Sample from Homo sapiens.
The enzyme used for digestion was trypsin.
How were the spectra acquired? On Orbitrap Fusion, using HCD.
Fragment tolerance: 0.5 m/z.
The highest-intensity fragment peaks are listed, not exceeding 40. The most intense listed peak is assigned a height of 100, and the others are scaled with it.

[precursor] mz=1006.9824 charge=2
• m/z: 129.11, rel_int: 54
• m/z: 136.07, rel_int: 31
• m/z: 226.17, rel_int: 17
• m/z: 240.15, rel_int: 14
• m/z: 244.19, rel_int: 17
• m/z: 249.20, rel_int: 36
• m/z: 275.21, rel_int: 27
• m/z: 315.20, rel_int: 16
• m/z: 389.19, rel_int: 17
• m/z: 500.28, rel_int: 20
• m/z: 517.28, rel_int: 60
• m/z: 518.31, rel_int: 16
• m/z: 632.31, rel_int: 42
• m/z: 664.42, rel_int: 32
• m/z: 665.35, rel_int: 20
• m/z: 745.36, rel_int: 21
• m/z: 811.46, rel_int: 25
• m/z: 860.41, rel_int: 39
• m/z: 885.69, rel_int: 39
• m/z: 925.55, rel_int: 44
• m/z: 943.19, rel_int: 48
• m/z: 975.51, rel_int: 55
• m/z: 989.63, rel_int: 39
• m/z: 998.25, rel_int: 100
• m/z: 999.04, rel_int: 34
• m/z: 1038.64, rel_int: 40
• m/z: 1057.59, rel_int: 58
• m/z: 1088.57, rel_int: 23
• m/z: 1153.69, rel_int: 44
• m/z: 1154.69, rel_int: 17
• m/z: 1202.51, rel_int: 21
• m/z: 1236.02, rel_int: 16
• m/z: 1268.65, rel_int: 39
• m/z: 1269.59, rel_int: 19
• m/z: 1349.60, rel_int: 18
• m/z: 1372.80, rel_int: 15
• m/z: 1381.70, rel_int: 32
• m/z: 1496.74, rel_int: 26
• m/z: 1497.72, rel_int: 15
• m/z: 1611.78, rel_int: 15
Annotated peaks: {"y2 +KK": 275.21, "y5 +FNQ": 664.42, "y6 +F": 811.46, "y7 +N": 925.55, "y8 +L": 1038.64, "y9 +D": 1153.69, "y10 +D": 1268.65, "y11 +L": 1381.70, "y13 +DD": 1611.78, "y15^2 +AS": 885.69, "y16^2 +D": 943.19, "b2 +KD": 244.19, "b3 +A": 315.20, "b6 +SDD": 632.31, "b7 +L": 745.36, "b8 +D": 860.41, "b9 +D": 975.51, "b10 +L": 1088.57, "b11 +N": 1202.51, "b12 +F": 1349.60, "y1-H2O": 129.11, "b2-H2O": 226.17, "b5-NH3 or y4-NH3": 500.28, "b5 or y4": 517.28, "y12 or b13": 1496.74, "p-H2O^2": 998.25, "y9 isotope": 1154.69, "y10 isotope": 1269.59}
ID: KDASDDLDDLNFFNQKK [0.99]
Formula: C87H133N23O32 | Mass error: +0.8 ppm | Intensity explained: 75% | Cleavages seen: 12 of 16 | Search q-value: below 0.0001 | Protein's organism: Homo sapiens | Observed mass: 2011.950 Da